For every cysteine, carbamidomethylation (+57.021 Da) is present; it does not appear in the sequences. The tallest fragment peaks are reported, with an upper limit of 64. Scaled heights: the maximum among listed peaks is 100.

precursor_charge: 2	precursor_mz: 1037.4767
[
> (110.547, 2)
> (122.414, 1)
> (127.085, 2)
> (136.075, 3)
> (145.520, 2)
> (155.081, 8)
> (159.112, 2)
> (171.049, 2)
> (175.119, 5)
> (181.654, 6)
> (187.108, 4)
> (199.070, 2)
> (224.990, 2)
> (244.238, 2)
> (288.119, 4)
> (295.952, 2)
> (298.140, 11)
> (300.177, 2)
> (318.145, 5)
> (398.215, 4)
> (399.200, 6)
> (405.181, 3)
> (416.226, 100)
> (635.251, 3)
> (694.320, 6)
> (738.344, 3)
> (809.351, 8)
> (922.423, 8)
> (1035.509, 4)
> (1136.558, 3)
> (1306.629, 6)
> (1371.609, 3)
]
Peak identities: 175.119 -> y1; 416.226 -> y4; 694.320 -> y6; 809.351 -> y7; 922.423 -> y8; 1035.509 -> y9; 1136.558 -> y10; 187.108 -> b2; 398.215 -> y4-H2O; 399.200 -> y4-NH3; 1306.629 -> y12-CH4SO; 298.140 -> b3-H2O; 159.112 -> a2; 155.081 -> int(PG); 288.119 -> int(SEA); 318.145 -> int(PGY); 136.075 -> immonium Y
Suggested sequence: VSEAPGYSM[Oxidation]TIIDYDPGSR - 90%
PTMs: oxidation on M9; Precursor mass error: +1.3 ppm; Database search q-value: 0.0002

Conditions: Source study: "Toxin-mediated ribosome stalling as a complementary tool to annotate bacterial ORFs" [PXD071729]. Taxon: Mycobacterium tuberculosis H37Rv. Digestion enzyme: trypsin. Which instrument? Orbitrap Eclipse.